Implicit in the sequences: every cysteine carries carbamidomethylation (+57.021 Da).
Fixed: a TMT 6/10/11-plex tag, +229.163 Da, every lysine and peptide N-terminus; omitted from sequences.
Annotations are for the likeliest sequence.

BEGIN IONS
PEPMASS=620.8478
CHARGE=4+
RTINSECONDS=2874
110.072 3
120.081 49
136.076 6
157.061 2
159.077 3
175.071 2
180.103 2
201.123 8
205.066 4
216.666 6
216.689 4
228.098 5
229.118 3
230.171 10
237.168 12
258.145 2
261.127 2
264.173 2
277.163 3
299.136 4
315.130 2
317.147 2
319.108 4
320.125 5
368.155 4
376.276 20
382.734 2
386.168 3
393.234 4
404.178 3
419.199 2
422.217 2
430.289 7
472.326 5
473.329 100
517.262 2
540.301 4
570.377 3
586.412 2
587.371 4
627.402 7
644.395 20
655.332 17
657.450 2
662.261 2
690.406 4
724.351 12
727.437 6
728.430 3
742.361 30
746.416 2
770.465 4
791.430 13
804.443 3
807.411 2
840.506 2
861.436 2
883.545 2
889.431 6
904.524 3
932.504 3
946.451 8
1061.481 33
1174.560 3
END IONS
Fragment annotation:
ion	m/z
y2+	473.329
y1+	376.276
y2++	237.168
whole tag	230.171
b2+	430.289
imm Y	136.076
b4+	690.406
internal GTC	319.108
b6+	932.504
b5+	804.443
y3+	586.412
y4+	657.450
Proposed peptides: {"SLPYNQPGTCYTLVALPK": 0.90}
Modified residues: only the fixed ones | Formula: C108[13C]8H184N24[15N]2O31S | Monoisotopic mass: 2479.3551 Da | Precursor error: +2.8 ppm | Matched intensity: 34% | From protein: Coatomer subunit gamma-1 (Copg1, Q4AEF8) | Protein's organism: Rattus norvegicus | Precursor neutral mass: 2479.362 Da | Order taken from the database: S1-L2, P3-Y4, P7-V14
Further peaks fit a co-eluting peptide: YFDSFGDLSSASAIM[+15.9949]GNPK/4 at m/z 621.07, with b2+ 540.301, y3+ 587.371, y4+ 644.395, b3+ 655.332, b4+ 742.361, y5+ 791.430, b5+ 889.431, b6+ 946.451, b7+ 1061.481, b8+ 1174.560

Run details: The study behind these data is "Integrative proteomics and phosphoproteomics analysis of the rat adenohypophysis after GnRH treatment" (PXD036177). Biological source: Rattus norvegicus. The sample: material: adenohypophysis; multiplexed conditions: negative control and GnRH (gonadorelin) treated. Proteins were digested with trypsin. Acquisition details: instrument Q Exactive HF, fragmentation HCD.